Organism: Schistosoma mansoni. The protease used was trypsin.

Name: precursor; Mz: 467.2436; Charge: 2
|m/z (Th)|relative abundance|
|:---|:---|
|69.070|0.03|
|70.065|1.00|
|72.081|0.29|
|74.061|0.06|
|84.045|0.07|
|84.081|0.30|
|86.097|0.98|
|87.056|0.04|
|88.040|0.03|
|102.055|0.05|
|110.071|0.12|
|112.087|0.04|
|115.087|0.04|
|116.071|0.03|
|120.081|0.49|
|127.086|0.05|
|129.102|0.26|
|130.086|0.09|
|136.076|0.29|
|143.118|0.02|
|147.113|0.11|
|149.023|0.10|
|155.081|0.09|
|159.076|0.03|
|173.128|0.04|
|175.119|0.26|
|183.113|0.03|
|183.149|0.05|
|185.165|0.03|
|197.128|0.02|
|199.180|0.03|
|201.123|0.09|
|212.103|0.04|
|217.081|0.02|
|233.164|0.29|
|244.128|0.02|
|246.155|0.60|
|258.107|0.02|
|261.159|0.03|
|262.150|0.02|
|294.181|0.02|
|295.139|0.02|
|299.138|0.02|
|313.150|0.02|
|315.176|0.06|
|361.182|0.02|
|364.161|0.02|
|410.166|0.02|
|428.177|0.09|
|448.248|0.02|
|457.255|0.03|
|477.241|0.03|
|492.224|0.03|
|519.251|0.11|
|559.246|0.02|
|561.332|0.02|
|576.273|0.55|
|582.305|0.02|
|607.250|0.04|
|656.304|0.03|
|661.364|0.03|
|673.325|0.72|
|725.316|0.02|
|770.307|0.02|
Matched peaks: 175.12 (y1 +R) | 246.16 (y2 +A) | 361.18 (y3 +D) | 519.25 (y5 +GT) | 576.27 (y6 +G) | 673.33 (y7 +P) | 261.16 (b2 +IF) | 559.25 (y6-NH3) | 656.30 (y7-NH3) | 233.16 (a2) | 127.09 (PG-CO internal) | 155.08 (PG internal) | 159.08 (GT internal) | 212.10 (PGG internal) | 217.08 (TD internal) | 313.15 (PGGT internal) | 428.18 (PGGTD internal) | 70.07 (imm P) | 74.06 (imm T) | 86.10 (imm L/I) | 88.04 (imm D) | 112.09 (imm R-NH3) | 120.08 (imm F)
Suggested sequence: IFPGGTDAR
Confidence: very strong
Modifications: none
Theoretical neutral mass: 932.4716 Da
Precursor mass error: +1.1 ppm
Cleavages seen: 6 of 8
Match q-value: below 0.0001